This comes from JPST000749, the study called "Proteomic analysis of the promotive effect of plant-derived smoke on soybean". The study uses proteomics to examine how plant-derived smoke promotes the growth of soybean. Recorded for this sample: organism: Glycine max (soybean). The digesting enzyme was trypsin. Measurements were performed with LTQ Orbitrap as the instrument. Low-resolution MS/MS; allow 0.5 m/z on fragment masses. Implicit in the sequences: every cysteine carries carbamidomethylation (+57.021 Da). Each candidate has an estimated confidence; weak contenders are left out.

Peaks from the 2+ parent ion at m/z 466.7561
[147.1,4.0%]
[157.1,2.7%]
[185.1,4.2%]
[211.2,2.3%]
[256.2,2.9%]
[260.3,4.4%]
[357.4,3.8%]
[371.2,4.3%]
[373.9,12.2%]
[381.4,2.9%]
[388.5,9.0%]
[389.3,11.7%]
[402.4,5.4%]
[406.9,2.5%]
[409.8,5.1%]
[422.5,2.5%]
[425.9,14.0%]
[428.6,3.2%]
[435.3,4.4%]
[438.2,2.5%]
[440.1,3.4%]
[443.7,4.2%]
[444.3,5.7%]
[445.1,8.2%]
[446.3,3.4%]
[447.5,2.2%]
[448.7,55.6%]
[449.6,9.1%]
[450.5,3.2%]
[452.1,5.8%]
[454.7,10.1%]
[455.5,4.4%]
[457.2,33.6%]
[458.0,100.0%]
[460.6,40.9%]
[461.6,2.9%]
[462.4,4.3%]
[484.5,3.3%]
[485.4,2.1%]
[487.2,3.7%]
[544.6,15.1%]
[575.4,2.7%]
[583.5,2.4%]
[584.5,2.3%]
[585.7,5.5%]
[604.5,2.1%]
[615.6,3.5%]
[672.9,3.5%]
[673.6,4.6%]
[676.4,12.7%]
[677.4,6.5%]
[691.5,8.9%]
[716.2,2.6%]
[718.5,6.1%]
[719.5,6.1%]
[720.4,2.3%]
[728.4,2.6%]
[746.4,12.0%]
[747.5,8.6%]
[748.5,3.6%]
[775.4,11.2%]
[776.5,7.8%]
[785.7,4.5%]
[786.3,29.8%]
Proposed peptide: IAGNTSELK (prob. 80%); another sequence or form (prob. 20%)
Precursor neutral mass: 931.498 Da
Explained peaks:
mz,ion
147.1,y(1)+
185.1,b(2)+
260.3,y(2)+
389.3,y(3)+
457.2,b(5)+
458.0,p-H2O++
544.6,b(6)+
691.5,y(6)+
786.3,b(8)+